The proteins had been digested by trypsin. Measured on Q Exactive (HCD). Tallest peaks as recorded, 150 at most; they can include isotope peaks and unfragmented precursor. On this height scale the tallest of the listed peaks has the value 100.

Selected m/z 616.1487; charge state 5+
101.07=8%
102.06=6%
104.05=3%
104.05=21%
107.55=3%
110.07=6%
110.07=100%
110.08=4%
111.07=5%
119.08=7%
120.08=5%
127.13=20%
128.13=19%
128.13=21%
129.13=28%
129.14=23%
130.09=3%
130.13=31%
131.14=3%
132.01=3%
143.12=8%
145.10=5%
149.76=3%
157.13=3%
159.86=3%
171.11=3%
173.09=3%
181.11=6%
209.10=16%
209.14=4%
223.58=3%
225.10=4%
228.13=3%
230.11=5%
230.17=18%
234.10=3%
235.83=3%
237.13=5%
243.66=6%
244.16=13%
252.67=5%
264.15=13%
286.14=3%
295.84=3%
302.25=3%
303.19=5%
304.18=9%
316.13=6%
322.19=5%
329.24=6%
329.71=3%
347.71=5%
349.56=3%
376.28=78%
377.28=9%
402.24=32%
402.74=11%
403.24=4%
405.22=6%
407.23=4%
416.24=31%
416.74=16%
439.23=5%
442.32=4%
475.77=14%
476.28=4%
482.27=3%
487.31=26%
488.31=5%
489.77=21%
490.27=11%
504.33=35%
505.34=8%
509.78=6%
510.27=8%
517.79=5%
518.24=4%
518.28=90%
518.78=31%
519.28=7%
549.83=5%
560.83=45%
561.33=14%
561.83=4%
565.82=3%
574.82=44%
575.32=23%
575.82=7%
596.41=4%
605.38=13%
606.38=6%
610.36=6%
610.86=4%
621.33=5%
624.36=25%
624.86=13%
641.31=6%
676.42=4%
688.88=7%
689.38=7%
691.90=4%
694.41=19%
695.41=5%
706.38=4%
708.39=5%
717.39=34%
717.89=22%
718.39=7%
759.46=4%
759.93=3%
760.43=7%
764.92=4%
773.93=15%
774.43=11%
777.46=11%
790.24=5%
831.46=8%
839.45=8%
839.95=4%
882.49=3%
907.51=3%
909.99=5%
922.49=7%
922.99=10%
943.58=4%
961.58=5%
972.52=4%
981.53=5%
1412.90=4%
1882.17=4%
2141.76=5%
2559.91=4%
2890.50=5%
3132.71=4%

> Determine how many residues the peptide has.
Peptide length = 24 residues.

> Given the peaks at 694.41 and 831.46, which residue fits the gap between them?
The difference is 137.05, which corresponds to histidine (H), residue mass 137.06.

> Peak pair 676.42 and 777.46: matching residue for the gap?
The observed gap, 101.04, agrees with the residue mass of threonine (T), 101.05.

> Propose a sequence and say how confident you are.
[TMT6plex]-VIHDHFGIVEGLMTTVHAITATQK[TMT6plex] (almost certain)

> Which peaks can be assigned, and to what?
376.28	y1
504.33	y2
252.67	y2^2
605.38	y3
303.19	y3^2
676.42	y4
777.46	y5
961.58	y7
549.83	y8^2
329.24	b1
442.32	b2
694.41	b4
347.71	b4^2
831.46	b5
416.24	b5^2
489.77	b6^2
518.28	b7^2
574.82	b8^2
624.36	b9^2
688.88	b10^2
717.39	b11^2
773.93	b12^2
839.45	b13^2
487.31	y2-17
244.16	y2-17^2
329.71	y4-18^2
759.46	y5-18
943.58	y7-18
407.23	b5-18^2
565.82	b8-18^2
708.39	b11-18^2
764.92	b12-18^2
143.12	int. GI-28
145.10	int. TA-28
171.11	int. GI
173.09	int. TA
181.11	int. HA-28
209.10	int. HA
209.14	int. VH-28
230.11	int. TQ
237.13	int. VH
286.14	int. VEG
322.19	int. HAI
439.23	int. TTVH
101.07	imm. Q
102.06	imm. E
104.05	imm. M
110.07	imm. H
120.08	imm. F
230.17	cleaved tag
127.13	reporter
128.13	reporter
128.13	reporter
129.13	reporter
129.14	reporter
130.13	reporter
131.14	reporter
111.07	imm. H iso1
377.28	y1 iso1
416.74	b5^2 iso1
488.31	y2-17 iso1
490.27	b6^2 iso1
505.34	y2 iso1
518.78	b7^2 iso1
519.28	b7^2 iso2
575.32	b8^2 iso1
575.82	b8^2 iso2
606.38	y3 iso1
624.86	b9^2 iso1
689.38	b10^2 iso1
695.41	b4 iso1
717.89	b11^2 iso1
718.39	b11^2 iso2
774.43	b12^2 iso1
839.95	b13^2 iso1